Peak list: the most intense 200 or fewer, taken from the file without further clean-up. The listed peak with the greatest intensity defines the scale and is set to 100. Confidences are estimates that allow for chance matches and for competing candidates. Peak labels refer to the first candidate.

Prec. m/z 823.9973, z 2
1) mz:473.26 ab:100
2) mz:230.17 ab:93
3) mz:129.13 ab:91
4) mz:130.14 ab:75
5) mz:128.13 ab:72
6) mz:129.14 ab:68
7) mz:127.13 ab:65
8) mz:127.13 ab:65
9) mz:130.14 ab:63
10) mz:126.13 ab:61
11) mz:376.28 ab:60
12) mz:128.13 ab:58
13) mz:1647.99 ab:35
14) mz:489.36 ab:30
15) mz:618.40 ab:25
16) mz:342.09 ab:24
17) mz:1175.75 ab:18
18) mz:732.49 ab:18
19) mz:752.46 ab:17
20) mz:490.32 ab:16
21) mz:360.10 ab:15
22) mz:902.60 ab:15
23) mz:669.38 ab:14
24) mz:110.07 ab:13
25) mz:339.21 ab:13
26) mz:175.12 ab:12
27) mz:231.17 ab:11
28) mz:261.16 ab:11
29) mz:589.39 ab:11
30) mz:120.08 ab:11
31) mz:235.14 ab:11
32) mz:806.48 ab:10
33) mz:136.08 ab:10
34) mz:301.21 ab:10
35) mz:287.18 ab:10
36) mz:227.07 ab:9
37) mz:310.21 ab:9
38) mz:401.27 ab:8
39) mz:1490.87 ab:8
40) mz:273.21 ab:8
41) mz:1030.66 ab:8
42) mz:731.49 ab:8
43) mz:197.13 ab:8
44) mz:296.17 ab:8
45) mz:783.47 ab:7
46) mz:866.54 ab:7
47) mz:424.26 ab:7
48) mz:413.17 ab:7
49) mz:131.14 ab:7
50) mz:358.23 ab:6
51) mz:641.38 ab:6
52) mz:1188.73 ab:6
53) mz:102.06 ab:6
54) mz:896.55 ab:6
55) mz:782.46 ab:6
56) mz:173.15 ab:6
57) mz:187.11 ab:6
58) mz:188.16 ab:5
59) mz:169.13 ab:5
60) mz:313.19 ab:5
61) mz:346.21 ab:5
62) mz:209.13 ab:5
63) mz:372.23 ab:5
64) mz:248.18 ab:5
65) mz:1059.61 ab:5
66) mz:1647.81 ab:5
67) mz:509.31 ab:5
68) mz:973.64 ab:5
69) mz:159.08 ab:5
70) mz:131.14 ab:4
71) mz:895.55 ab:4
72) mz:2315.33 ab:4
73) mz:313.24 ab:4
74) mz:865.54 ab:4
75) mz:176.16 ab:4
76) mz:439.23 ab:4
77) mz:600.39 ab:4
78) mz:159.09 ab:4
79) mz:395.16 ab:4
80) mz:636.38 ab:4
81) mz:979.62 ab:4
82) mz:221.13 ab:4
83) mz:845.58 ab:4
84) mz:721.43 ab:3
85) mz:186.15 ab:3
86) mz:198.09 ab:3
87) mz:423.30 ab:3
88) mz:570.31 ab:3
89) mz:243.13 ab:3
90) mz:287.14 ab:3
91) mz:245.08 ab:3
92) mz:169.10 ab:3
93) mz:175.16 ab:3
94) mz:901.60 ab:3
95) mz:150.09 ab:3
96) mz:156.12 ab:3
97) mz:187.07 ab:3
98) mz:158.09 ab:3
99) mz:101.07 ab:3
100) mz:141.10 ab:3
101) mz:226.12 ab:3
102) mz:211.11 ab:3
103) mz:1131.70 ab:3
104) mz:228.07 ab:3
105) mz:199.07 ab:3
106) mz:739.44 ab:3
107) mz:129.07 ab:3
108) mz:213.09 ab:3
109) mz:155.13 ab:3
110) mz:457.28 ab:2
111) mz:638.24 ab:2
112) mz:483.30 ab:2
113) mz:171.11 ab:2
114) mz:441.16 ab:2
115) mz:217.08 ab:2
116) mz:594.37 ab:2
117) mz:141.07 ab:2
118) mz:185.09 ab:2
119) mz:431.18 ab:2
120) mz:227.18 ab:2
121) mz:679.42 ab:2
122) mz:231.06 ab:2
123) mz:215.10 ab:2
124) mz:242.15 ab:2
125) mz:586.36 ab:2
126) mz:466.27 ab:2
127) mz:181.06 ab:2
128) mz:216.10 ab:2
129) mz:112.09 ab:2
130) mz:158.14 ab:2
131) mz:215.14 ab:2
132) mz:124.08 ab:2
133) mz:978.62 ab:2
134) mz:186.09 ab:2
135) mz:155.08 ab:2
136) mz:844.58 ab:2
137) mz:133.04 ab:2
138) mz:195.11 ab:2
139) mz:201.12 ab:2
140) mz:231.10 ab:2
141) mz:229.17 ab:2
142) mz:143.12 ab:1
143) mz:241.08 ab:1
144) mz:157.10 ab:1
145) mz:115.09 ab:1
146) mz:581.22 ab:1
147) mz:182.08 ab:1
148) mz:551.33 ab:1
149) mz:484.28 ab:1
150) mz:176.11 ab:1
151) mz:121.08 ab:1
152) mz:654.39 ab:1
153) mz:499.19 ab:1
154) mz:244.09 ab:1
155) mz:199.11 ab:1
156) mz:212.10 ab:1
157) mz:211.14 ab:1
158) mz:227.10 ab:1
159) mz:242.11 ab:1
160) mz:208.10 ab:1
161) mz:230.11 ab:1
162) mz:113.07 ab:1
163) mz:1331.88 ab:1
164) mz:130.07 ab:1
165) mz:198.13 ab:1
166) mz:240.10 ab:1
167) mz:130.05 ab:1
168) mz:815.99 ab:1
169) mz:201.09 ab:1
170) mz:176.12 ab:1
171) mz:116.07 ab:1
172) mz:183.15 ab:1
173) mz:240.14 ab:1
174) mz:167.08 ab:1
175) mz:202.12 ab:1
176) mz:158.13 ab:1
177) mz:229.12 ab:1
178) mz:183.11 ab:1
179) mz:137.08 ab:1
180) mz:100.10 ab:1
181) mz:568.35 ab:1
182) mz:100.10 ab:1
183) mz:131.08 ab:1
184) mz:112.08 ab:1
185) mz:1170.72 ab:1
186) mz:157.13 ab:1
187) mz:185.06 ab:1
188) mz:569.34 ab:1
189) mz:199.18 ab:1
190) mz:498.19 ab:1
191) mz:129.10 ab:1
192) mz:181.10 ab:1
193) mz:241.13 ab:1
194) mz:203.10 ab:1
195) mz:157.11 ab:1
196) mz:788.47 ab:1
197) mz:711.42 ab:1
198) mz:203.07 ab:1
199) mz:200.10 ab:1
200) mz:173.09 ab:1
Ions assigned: 126.13 = reporter; 127.13 = reporter; 127.13 = reporter; 128.13 = reporter; 128.13 = reporter; 129.13 = reporter; 129.14 = reporter; 130.14 = reporter; 130.14 = reporter; 131.14 = reporter; 131.14 = reporter; 136.08 = imm. Y; 137.08 = imm. Y M+1; 230.17 = whole tag; 231.17 = whole tag M+1; 273.21 = a1; 301.21 = b1; 310.21 = PVI internal; 358.23 = b2; 376.28 = y1; 423.30 = PVIL internal; 473.26 = b3; 490.32 = y2; 570.31 = b4; 586.36 = PVILY internal; 589.39 = y3; 636.38 = y9-H2O²⁺; 641.38 = a5; 669.38 = b5; 752.46 = y4; 782.46 = b6; 865.54 = y5; 895.55 = b7; 978.62 = y6
Rank 1: (tmt)-AGDPVILYVNK(tmt) [99%]
PTMs: a TMT 6/10/11-plex tag on the N-terminus and a TMT 6/10/11-plex tag on K11
Formula: C71[13C]8H129N15[15N]2O20
Theoretical neutral mass: 1645.9809 Da
Mass error: -0.5 ppm
Matched intensity: 60%
Backbone bonds with an ion: 10 of 10
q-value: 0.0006
Protein: Transmembrane 9 superfamily member 1 (TM9SF1, O15321)
Organism: Homo sapiens
Neutral mass: 1645.980 Da
Stretches of unproven order: none

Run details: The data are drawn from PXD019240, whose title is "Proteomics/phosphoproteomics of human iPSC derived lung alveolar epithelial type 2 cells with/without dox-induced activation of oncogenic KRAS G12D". The sample analysed here came from Homo sapiens. Peptides were generated by digestion with trypsin. Instrument = Q Exactive HF-X. Fragments with a clear isotope pattern were recalculated as singly charged ions.